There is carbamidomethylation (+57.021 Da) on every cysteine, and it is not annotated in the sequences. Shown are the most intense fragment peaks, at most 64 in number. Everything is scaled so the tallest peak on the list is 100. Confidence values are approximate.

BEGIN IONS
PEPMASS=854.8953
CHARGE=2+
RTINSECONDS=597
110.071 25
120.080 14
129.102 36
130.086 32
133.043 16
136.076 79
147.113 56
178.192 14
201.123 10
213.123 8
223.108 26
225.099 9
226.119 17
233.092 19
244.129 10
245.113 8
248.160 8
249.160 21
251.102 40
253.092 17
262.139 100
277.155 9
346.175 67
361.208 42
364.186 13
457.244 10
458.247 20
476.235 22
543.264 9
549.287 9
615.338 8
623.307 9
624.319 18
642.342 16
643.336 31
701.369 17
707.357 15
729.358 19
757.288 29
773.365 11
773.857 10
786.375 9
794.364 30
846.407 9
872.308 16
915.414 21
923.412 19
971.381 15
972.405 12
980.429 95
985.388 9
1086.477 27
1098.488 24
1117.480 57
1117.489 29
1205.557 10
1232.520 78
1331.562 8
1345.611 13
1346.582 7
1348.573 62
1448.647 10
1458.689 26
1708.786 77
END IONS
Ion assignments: y1 (147.113); y2 (262.139); y3 (361.208); y4 (476.235); y5 (623.307); y7 (794.364); y8 (923.412); y9 (980.429); y10 (1117.489); y11 (1232.520); y12 (1345.611); y13 (1458.689); y14++ (773.365); b2 (251.102); b3 (364.186); b6 (729.358); b7 (786.375); b8 (915.414); b10 (1086.477); b12 (1348.573); y1-H2O (129.102); y1-NH3 (130.086); y2-H2O (244.129); y2-NH3 (245.113); b2-H2O (233.092); b3-H2O (346.175); b12-NH3 (1331.562); a2 (223.108); precursor (1708.786); internal SL (201.123); internal DH-CO (225.099); internal DH (253.092); imm H (110.071); imm F (120.080); imm Y (136.076)
Proposed peptides:
* YSLLDHGEGNFDVDK	near certain
PTMs: none
Precursor mass error: +1.2 ppm
Share of listed intensity explained: 72%
Bonds covered: 13 of 14
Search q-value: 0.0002
Precursor neutral mass: 1707.776 Da

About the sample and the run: Proteins were cut into peptides with trypsin. Spectra were acquired on Orbitrap Fusion Lumos.